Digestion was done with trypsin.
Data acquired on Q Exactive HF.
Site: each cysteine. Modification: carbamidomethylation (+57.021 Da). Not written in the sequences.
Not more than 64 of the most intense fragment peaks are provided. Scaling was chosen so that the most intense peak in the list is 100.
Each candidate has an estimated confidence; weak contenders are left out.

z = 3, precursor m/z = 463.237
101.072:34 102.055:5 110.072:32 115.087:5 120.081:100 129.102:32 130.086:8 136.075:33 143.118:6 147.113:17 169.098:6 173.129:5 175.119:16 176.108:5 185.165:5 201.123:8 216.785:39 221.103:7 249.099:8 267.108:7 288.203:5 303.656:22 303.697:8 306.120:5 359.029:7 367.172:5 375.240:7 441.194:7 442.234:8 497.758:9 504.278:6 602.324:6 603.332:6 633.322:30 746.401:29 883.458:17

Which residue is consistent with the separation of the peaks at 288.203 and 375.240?
Subtraction gives 87.037, which matches the residue mass of serine (S) (87.032).

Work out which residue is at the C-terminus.
R = arginine.

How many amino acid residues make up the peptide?
12 residues.

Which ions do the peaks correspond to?
175.119 y1 | 288.203 y2 | 375.240 y3 | 504.278 y4 | 633.322 y5 | 746.401 y6 | 883.458 y7 | 442.234 y7 2+ | 497.758 y8-NH3 2+ | 101.072 a2 | 173.129 SL-CO internal | 201.123 SL internal | 367.172 TQH internal | 102.055 immonium E | 110.072 immonium H | 120.081 immonium F

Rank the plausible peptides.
{"GAFTQHIEESLR": 0.99}

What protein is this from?
ABC transporter ATP-binding protein (IGS65_002855, A0AAX1K3S8), residues 198 to 209.